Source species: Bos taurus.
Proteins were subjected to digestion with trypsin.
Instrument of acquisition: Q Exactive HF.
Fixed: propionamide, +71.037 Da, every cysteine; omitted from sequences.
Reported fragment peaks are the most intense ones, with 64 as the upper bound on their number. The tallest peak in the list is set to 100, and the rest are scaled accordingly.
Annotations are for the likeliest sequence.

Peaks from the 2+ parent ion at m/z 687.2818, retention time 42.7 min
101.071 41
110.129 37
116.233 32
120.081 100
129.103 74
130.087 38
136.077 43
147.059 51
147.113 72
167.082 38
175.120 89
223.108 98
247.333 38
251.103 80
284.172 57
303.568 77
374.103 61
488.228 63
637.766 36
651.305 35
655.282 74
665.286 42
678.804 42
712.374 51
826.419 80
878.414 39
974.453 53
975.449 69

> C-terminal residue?
Lysine, K.

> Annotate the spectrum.
101.071  imm(Q)
129.103  y1-H2O
130.087  y1-NH3
147.113  y1
284.172  y2
374.103  b3
655.282  precursor-CH4SO^2+
712.374  y5
826.419  y6

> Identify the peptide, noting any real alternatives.
[-17.0265]-QM[+15.9949]DCNWELHK (99%)

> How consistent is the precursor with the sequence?
The m/z should be 687.2843 in theory, so the error is -3.6 ppm.

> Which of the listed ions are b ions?
b3.

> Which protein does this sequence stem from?
Xaa-Pro aminopeptidase 2 (XPNPEP2, E1B735), residues 123 to 132.

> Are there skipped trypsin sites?
The peptide contains none.